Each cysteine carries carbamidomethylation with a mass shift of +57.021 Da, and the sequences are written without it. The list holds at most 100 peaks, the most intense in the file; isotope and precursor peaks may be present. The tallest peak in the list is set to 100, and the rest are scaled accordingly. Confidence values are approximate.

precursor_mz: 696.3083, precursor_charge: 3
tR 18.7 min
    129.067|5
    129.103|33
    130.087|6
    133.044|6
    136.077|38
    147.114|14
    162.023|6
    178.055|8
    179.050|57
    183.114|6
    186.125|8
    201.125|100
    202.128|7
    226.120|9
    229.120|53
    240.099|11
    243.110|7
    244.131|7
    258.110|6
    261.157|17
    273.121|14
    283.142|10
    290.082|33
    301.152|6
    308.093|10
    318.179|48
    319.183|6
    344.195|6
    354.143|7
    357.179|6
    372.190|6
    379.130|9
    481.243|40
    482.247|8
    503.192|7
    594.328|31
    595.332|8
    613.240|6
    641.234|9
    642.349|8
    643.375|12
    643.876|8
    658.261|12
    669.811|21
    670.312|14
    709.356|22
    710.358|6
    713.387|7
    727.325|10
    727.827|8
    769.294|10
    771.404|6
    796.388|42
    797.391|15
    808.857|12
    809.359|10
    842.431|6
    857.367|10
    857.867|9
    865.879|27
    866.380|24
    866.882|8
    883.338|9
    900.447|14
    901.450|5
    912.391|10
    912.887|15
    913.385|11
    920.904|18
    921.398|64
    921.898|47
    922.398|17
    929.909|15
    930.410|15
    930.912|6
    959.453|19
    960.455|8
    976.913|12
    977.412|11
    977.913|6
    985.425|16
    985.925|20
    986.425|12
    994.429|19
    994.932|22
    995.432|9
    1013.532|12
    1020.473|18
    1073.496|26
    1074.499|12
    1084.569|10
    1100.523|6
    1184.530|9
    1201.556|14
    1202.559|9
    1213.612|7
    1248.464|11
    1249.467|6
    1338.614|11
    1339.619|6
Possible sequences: {"VEQNYDHQNYSDLYGNK": "99%"}
Chemical formula: C90H127N25O33
Error: +0.1 ppm
Backbone bonds with an ion: 16 of 16
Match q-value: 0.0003
Order not fixed by the main ion series: none
Marked peaks: 147.114 (y1) | 261.157 (y2) | 318.179 (y3) | 481.243 (y4) | 594.328 (y5) | 709.356 (y6) | 796.388 (y7) | 959.453 (y8) | 1073.496 (y9) | 1201.556 (y10) | 1338.614 (y11) | 669.811 (y11++) | 727.325 (y12++) | 808.857 (y13++) | 865.879 (y14++) | 929.909 (y15++) | 994.429 (y16++) | 229.120 (b2) | 357.179 (b3) | 129.103 (y1-H2O) | 130.087 (y1-NH3) | 244.131 (y2-NH3) | 301.152 (y3-NH3) | 1184.530 (y10-NH3) | 857.367 (y14-NH3++) | 920.904 (y15-H2O++) | 921.398 (y15-NH3++) | 985.425 (y16-H2O++) | 201.125 (a2) | 240.099 (int. EQ-H2O) | 243.110 (int. QN) | 258.110 (int. EQ) | 136.077 (imm(Y)) | 202.128 (a2 13C) | 319.183 (y3 13C) | 482.247 (y4 13C) | 595.332 (y5 13C) | 670.312 (y11++ 13C) | 710.358 (y6 13C) | 727.827 (y12++ 13C) | 797.391 (y7 13C) | 809.359 (y13++ 13C) | 857.867 (y14-NH3++ 13C) | 866.380 (y14++ 13C) | 866.882 (y14++ 13C2) | 921.898 (y15-NH3++ 13C) | 922.398 (y15-NH3++ 13C2) | 930.410 (y15++ 13C) | 930.912 (y15++ 13C2) | 960.455 (y8 13C) | 985.925 (y16-H2O++ 13C) | 986.425 (y16-H2O++ 13C2) | 994.932 (y16++ 13C) | 995.432 (y16++ 13C2) | 1074.499 (y9 13C) | 1202.559 (y10 13C) | 1339.619 (y11 13C)

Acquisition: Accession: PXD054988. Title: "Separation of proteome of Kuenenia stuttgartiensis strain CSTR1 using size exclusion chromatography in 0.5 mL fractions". Biological source: Candidatus Kuenenia stuttgartensis. Sample conditions: run type: fraction series; strain: CSTR1; material: cell extract; extract: size exclusion fraction F3 (0.5 mL); fraction: F3. Digestion: trypsin. Fragmentation was carried out by HCD, with Orbitrap Fusion as the instrument.